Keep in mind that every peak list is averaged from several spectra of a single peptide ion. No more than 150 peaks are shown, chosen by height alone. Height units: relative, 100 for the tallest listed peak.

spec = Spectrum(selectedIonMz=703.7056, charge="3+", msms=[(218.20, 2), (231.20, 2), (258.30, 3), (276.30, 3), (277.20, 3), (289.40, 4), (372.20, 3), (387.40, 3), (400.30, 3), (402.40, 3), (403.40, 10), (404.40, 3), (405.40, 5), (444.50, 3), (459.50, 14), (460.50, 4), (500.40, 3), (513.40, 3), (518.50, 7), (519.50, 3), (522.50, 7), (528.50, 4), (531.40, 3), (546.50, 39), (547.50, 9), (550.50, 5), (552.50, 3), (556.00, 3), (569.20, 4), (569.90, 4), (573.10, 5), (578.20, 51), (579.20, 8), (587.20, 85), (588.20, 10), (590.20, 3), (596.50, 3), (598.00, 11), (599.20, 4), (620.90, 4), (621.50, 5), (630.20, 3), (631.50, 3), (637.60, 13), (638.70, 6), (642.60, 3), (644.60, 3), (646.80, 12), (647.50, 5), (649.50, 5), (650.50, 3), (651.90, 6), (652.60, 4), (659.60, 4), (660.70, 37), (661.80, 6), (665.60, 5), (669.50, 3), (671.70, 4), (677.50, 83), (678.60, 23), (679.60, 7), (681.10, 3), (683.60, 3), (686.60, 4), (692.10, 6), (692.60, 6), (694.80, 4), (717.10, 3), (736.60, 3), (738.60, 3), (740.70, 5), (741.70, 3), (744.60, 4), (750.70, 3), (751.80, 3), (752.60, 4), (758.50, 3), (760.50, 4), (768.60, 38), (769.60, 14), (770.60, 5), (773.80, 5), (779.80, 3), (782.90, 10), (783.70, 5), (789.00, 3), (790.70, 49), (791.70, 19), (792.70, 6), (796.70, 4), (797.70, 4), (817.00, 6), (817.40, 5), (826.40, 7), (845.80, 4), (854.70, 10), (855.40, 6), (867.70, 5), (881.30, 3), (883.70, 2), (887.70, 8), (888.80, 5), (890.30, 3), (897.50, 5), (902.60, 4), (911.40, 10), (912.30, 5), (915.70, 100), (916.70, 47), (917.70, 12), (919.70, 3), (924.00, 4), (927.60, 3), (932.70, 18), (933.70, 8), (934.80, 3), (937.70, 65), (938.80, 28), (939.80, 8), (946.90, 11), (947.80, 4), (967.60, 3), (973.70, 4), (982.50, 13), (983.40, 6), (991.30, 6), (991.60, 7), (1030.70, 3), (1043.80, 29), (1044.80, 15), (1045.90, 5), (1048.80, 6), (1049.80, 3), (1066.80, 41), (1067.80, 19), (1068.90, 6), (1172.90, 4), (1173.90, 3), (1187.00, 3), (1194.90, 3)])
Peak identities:
  289.40 y3
  402.40 y4
  403.40 b3
  404.40 b3 iso1
  459.50 y5
  546.50 y6
  547.50 y6 iso1
  550.50 b4
  578.20 b9-18(2+)
  587.20 b9(2+)
  598.00 y11(2+)
  637.60 b5
  638.70 b5 iso1
  659.60 y7-18
  660.70 b10(2+)
  677.50 y7
  678.60 y7 iso1
  768.60 b6
  769.60 b6 iso1
  790.70 y8
  791.70 y8 iso1
  887.70 a7
  911.40 b15(2+)
  915.70 b7
  916.70 b7 iso1
  937.70 y9
  938.80 y9 iso1
  946.90 b16(2+)
  982.50 b17(2+)
  1043.80 b8
  1044.80 b8 iso1
  1066.80 y10
  1067.80 y10 iso1
  1194.90 y11
Possible peptides:
#1 VFRFSMFKEFLMSGLAAK (prob. 99%)
Cleavages seen: 15 of 17
From protein: Vitellogenin-1 (VTG1, P87498)
Order not shown by the fragments: V1-R3

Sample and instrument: The sample comes from Gallus gallus. The method of fragmentation was CID. MS2 resolution: low (0.5 m/z tolerance).